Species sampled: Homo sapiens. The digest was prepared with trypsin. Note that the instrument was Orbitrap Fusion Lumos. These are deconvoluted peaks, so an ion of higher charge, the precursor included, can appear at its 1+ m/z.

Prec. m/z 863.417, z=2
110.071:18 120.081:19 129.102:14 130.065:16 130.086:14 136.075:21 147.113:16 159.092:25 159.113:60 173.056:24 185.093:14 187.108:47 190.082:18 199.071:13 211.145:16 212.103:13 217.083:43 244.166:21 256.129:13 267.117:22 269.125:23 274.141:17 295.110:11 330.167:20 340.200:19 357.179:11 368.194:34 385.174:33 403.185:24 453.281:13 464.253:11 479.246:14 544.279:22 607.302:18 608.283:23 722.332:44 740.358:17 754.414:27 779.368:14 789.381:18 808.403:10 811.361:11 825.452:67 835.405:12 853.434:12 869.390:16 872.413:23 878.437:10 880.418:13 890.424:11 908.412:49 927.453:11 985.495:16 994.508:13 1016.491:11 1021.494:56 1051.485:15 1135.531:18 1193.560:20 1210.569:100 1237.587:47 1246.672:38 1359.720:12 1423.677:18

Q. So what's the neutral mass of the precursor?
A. Take the m/z, subtract 1.00728, multiply what remains by 2, and you get 1724.819 Da.

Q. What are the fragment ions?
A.
- 110.071: Imm-H
- 159.092: Imm-W
- 159.113: a2
- 173.056: y2-NH3
- 187.108: b2
- 190.082: y2
- 256.129: b3-H2O
- 274.141: b3
- 330.167: SEL internal
- 385.174: b4-H2O
- 403.185: b4
- 479.246: PIMH internal
- 607.302: PIMHQ internal
- 722.332: PIMHQD internal
- 869.390: y7
- 994.508: b9
- 1193.560: y10-NH3
- 1210.569: y10
- 1237.587: b11
- 1423.677: b12

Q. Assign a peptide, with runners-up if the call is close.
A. SVSELPIMHQDWLNG
Confidence: 0.99

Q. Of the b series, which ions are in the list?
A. b2, b3, b4, b9, b11 and b12.